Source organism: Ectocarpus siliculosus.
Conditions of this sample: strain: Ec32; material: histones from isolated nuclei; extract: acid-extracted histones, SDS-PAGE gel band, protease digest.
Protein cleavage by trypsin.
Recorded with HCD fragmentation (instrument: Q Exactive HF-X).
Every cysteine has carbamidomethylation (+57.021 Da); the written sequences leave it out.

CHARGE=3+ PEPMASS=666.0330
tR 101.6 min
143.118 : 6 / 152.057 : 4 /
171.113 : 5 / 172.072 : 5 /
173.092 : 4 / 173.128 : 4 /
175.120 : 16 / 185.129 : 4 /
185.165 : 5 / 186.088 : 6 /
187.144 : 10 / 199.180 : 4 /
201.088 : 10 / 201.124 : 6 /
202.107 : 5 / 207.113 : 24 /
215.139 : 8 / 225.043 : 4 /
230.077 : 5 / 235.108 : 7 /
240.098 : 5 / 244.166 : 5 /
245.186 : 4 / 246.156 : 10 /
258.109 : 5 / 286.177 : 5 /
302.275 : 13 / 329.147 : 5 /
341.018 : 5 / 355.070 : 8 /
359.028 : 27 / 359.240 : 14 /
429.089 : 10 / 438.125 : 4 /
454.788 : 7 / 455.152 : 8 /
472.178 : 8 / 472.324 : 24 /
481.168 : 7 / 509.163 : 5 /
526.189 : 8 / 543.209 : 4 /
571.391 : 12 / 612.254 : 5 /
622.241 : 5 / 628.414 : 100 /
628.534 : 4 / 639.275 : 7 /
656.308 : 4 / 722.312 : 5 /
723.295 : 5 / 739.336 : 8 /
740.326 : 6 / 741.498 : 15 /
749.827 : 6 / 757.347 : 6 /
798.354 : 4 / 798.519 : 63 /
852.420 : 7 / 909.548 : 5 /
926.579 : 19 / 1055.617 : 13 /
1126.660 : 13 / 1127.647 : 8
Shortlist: {"GNDNAALTIAEQGIGVLLAR": "high"}
Modified residues: none; Chemical formula: C85H146N26O29; Calculated monoisotopic mass: 1995.0749 Da; Protein match: Golgi to ER traffic protein 4 (Esi_0115_0033, D7FHY1); Protein positions: 47-66; Species: Ectocarpus siliculosus; Neutral mass: 1995.077 Da
Annotation:
143.118: int GI-CO
171.113: int GI
172.072: b2
173.092: int AE-CO
175.120: y1
185.129: int AL
186.088: int NA
187.144: int LT-CO
201.088: int AE
215.139: int LT
230.077: int ND
240.098: int EQ-H2O
246.156: y2
258.109: int EQ
286.177: int ALT
329.147: int AEQ
359.240: y3
455.152: b5-NH3
472.178: b5
472.324: y4
526.189: b6-NH3
571.391: y5
628.414: y6
639.275: b7-NH3
739.336: b8-H2O
740.326: b8-NH3
741.498: y7
757.347: b8
798.519: y8
852.420: b9-H2O
909.548: y9-NH3
926.579: y9
1055.617: y10
1126.660: y11